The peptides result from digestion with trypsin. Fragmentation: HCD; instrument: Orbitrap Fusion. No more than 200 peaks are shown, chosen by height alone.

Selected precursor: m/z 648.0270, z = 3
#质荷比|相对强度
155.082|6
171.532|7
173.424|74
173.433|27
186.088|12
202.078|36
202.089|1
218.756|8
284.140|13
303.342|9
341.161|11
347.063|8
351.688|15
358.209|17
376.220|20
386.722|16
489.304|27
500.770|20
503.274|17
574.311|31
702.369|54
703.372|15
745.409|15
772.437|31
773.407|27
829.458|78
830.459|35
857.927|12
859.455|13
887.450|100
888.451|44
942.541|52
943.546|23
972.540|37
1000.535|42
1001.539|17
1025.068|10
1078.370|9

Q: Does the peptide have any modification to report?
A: The answer is no.

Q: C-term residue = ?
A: K, lysine.

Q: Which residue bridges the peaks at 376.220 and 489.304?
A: Gap of 113.084 observed, consistent with residue mass 113.084 for leucine or isoleucine (L/I).

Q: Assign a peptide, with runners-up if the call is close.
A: RQFAAQANIIGPWIQTK
Confidence: 0.99

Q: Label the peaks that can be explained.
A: 887.450 (b8), 829.458 (y7), 702.369 (b6), 942.541 (y8), 888.451 (b8 isotope), 1000.535 (b9), 972.540 (a9), 830.459 (y7 isotope), 574.311 (b5), 772.437 (y6), 773.407 (b7), 489.304 (y4), 943.546 (y8 isotope), 500.770 (b9++), 376.220 (y3), 503.274 (b4), 358.209 (y3-H2O), 1001.539 (b9 isotope), 386.722 (y6++), 703.372 (b6 isotope), 351.688 (b6++), 745.409 (a7), 859.455 (a8), 284.140 (int PW), 186.088 (int AN), 341.161 (int GPW), 155.082 (int GP)